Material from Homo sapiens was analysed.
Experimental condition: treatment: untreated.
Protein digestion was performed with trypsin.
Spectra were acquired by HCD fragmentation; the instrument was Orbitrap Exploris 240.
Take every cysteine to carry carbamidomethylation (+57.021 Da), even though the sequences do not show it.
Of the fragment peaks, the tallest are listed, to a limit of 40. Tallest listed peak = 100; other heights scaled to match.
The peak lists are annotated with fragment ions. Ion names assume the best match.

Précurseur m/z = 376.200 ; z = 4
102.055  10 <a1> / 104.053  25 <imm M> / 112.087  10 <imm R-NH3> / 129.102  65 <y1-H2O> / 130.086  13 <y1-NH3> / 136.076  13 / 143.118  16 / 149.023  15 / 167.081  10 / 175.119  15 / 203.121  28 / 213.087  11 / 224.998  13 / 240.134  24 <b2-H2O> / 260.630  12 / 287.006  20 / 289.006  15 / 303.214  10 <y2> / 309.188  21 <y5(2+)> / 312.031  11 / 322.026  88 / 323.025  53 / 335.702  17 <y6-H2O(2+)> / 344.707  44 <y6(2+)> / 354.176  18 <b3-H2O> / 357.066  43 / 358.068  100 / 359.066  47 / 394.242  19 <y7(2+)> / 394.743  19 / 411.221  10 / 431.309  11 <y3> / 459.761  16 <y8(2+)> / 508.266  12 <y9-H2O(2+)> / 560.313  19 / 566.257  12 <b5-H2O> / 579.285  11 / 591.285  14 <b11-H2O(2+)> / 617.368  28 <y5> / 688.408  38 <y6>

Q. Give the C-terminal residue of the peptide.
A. It is lysine (K).

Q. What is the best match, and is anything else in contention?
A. EKNPDMVAGEKRK 99%

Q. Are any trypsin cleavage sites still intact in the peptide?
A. The peptide has 3, after K2, K11 and R12.

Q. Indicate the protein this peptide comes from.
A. Eukaryotic translation initiation factor 2 subunit 2 (EIF2S2, P20042), residues 189 to 201.